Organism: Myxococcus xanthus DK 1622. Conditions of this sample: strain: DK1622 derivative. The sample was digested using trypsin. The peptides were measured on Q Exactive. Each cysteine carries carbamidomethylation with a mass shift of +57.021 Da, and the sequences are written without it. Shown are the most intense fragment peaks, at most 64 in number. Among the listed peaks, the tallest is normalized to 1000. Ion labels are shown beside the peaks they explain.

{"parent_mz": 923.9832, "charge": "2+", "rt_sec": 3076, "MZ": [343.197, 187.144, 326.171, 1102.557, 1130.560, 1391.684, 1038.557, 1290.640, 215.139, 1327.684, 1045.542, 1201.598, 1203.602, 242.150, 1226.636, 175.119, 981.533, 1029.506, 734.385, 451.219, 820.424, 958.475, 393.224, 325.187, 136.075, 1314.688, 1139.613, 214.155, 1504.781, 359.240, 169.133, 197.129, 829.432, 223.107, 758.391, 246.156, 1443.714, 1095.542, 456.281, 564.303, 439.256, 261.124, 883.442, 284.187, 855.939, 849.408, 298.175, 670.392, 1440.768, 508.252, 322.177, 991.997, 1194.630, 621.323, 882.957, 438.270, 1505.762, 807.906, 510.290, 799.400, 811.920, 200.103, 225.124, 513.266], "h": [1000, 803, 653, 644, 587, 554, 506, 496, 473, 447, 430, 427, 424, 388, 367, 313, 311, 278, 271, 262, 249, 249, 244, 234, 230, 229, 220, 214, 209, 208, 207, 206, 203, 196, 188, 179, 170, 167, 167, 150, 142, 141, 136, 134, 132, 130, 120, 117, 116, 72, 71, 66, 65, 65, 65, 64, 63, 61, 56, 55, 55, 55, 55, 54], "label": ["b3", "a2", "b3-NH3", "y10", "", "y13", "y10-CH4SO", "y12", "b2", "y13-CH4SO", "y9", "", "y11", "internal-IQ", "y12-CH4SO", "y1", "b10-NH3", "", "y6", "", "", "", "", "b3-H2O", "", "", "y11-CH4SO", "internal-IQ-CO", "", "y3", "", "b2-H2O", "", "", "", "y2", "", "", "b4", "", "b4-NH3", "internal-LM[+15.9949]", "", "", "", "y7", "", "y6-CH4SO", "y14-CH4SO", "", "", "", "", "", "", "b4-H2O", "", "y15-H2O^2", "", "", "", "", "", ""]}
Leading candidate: TIQLTSTGPVDLM[+15.9949]DLAR 99%
Modifications: oxidation on M13
Precursor mass error: +0.7 ppm
Intensity explained: 65%
Bond coverage: 12 of 16
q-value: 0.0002
Taxon: Myxococcus xanthus
Neutral mass: 1845.952 Da